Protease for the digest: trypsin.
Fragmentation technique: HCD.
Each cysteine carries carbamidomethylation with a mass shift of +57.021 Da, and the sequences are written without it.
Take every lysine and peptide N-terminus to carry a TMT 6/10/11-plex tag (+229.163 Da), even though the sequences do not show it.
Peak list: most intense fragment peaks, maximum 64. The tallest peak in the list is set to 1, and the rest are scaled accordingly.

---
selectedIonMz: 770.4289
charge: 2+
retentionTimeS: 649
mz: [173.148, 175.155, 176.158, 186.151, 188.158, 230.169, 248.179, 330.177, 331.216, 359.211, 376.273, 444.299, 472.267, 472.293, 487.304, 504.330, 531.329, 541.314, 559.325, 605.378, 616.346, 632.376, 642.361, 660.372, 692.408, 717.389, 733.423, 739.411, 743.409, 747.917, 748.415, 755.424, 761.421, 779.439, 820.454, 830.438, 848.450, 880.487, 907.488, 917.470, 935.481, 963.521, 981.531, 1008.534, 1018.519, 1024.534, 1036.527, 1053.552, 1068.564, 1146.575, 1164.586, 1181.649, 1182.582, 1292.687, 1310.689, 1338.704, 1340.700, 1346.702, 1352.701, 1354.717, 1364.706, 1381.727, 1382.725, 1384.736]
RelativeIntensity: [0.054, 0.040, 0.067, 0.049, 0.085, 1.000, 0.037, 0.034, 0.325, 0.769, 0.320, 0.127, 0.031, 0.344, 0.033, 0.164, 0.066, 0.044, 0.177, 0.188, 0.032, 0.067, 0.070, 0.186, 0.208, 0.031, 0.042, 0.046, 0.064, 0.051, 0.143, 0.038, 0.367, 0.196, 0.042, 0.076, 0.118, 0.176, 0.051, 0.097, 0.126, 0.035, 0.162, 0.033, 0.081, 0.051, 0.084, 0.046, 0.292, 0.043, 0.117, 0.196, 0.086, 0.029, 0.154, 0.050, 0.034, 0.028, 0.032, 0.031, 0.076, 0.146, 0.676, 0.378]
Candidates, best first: {"ELSTTSSTQK": "very strong, 99%"}
Formula: C59[13C]8H116N14[15N]2O24; Theoretical neutral mass: 1538.8557 Da; Precursor error: -8.1 ppm; Intensity explained: 72%; Bond coverage: 9 of 9; Order not shown by the fragments: none
Assigned peaks:
- cleaved tag, 230.17
- b1, 359.21
- b5, 761.42
- b2, 472.29
- a1, 331.22
- y1, 376.27
- y8, 1068.56
- y4, 692.41
- y9, 1181.65
- y5, 779.44
- y3, 605.38
- b4, 660.37
- b3, 559.33
- y6, 880.49
- y2, 504.33
- y7, 981.53
- a2, 444.30
- b7, 935.48
- b6, 848.45
- b9, 1164.59
- b7-H2O, 917.47
- b8, 1036.53
- b8-H2O, 1018.52
- b6-H2O, 830.44
- b4-H2O, 642.36
- a4, 632.38
- a3, 531.33
- b5-H2O, 743.41
- a7, 907.49
- b3-H2O, 541.31
- b9-H2O, 1146.58
- a6, 820.45
- a5, 733.42
- y7-H2O, 963.52
- y2-NH3, 487.30
- a8, 1008.53